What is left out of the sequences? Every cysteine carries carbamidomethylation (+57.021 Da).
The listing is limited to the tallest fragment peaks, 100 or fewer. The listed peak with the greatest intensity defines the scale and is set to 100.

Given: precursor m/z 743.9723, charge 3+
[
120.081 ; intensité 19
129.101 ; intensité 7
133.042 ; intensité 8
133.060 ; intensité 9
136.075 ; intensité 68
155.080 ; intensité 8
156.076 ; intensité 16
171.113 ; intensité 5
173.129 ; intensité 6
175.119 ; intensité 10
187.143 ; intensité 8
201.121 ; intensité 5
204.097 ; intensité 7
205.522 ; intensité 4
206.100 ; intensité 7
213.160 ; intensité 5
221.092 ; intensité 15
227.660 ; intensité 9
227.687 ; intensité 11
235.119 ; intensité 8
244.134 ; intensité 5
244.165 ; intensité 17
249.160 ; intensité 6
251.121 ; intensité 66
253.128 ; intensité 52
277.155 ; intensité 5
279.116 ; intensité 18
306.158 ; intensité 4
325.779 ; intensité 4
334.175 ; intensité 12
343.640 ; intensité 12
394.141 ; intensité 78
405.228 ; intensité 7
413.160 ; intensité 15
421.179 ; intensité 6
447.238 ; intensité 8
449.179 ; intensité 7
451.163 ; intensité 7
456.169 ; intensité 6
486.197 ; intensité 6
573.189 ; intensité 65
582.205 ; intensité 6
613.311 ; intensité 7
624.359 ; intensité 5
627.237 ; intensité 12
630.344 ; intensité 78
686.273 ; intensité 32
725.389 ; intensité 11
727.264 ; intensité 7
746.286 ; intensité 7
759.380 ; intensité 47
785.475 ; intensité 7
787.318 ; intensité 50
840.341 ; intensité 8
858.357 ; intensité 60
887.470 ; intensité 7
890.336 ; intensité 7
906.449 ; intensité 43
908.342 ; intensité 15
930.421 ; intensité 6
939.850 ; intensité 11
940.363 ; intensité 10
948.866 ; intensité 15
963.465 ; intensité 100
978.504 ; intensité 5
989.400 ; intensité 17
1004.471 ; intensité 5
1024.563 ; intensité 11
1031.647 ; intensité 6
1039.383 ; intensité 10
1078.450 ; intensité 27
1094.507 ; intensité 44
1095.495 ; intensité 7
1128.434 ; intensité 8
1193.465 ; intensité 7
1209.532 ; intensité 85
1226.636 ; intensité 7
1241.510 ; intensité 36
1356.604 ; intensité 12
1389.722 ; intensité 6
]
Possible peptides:
* YGIPGSICDDYMATLCCPH, very high, 99%
Molecular formula: C94H140N24O31S4
Calculated mass: 2228.8999 Da
Precursor error: -2.2 ppm
Share of listed intensity explained: 35%
Cleavages seen: 11 of 18
Taxon: Homo sapiens
Precursor neutral mass: 2228.895 Da
Termini: one end was not made by the enzyme
Order not fixed by the main ion series: Y1-G2, P4-D10
Interpreted peaks: 156.076 = y1; 253.128 = y2; 413.160 = y3; 573.189 = y4; 686.273 = y5; 343.640 = y5^2+; 787.318 = y6; 858.357 = y7; 989.400 = y8; 948.866 = y16^2+; 221.092 = b2; 334.175 = b3; 1078.450 = b10; 1241.510 = b11; 235.119 = y2-18; 840.341 = y7-18; 486.197 = y8-18^2+; 133.042 = imm C(cam); 136.075 = imm Y

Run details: Organism of origin: Homo sapiens. Conditions of this sample: material: colon biopsy tissue; clinical group: severe ulcerative colitis; treatment: none (no infliximab history). The protein sample was treated with trypsin for digestion. MS2 spectra: HCD, acquired on Orbitrap Exploris 480.